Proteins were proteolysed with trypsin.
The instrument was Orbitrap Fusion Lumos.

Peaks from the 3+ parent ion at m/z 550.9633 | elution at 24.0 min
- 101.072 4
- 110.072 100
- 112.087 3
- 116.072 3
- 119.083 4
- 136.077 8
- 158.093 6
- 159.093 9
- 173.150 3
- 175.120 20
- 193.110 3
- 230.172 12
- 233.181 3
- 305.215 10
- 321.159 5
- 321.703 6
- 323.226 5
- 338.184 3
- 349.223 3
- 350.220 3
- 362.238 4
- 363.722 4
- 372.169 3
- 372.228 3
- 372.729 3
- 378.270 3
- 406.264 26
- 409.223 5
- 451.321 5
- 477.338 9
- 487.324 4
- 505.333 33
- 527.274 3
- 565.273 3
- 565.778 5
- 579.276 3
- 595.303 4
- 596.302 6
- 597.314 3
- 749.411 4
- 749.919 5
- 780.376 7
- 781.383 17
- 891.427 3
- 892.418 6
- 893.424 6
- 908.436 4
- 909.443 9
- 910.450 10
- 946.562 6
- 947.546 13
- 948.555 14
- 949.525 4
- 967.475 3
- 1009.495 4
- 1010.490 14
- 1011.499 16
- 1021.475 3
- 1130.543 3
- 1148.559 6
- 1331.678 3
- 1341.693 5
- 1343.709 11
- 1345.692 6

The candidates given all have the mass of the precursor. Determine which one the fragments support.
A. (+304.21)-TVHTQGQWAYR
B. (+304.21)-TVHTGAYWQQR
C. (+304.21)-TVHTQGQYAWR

(+304.21)-TVHTQGQWAYR (A). Per candidate, the matched b and y ions number 11 for A, 8 for B and 9 for C.

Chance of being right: 0.99
Marked peaks:
immonium Q: 101.072
immonium H: 110.072
immonium R-NH3: 112.087
immonium Y: 136.077
y1-NH3: 158.093
immonium W: 159.093
y1: 175.120
tag ion: 305.215
y2-NH3: 321.159
b3++: 321.703
y2: 338.184
int GQW: 372.169
b4++: 372.228
a1: 378.270
b1: 406.264
y3: 409.223
a2: 477.338
b2-H2O: 487.324
b2: 505.333
y9-NH3++: 565.273
y4: 595.303
y6: 780.376
y7-NH3: 891.427
y7: 908.436
y8: 1009.495